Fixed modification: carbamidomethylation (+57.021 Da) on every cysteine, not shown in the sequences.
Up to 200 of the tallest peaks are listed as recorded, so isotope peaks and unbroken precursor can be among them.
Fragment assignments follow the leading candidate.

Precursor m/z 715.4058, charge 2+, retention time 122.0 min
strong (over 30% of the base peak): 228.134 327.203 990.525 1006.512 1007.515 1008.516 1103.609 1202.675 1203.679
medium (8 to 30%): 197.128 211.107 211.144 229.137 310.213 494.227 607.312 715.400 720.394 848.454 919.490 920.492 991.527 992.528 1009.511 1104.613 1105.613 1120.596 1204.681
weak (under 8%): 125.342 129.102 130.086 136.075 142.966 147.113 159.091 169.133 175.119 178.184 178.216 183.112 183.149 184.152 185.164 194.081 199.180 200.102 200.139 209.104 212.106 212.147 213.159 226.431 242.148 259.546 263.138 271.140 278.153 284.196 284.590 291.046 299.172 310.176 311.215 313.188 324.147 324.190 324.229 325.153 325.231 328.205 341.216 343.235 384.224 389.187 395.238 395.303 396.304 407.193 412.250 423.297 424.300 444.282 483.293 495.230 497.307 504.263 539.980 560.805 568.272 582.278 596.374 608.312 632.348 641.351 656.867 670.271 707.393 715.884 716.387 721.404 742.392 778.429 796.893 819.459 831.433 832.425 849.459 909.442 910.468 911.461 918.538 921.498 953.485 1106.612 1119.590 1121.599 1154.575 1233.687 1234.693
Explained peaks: -
Candidate sequences: no peptide assigned

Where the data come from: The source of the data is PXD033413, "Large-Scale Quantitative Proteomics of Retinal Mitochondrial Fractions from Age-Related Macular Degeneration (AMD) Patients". Sample: Homo sapiens. Recorded for this sample: material: retinal pigment epithelium, organelle-enriched fraction; clinical group: early AMD (Minnesota Grading System stage 2). Digestion was done with trypsin. Data were collected on Orbitrap Fusion Lumos.